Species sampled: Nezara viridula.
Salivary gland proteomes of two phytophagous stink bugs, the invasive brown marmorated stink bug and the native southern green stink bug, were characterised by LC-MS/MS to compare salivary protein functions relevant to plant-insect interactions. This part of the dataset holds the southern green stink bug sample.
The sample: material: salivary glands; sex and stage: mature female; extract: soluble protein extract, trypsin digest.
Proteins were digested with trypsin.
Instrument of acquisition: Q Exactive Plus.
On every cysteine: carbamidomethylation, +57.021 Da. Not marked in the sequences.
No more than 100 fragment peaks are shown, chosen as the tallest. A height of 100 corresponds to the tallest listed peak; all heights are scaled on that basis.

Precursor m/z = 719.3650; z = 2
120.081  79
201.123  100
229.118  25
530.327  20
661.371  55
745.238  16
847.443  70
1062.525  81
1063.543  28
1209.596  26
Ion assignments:
530.33,y4
661.37,y5
847.44,y6
1062.53,y8
1209.60,y9
229.12,b2
201.12,a2
120.08,imm F
First choice: DIFSQWMEILR [0.99]
Elemental formula: C66H100N16O18S
Precursor mass error: +2.2 ppm
Intensity explained: 91%
Cleavages seen: 5 of 10
Protein match: Importin N-terminal domain-containing protein (NEZAVI_LOCUS779, A0A9P0E1T0)
Position in protein: 223-233
Protein's organism: Nezara viridula
Measured neutral mass: 1436.715 Da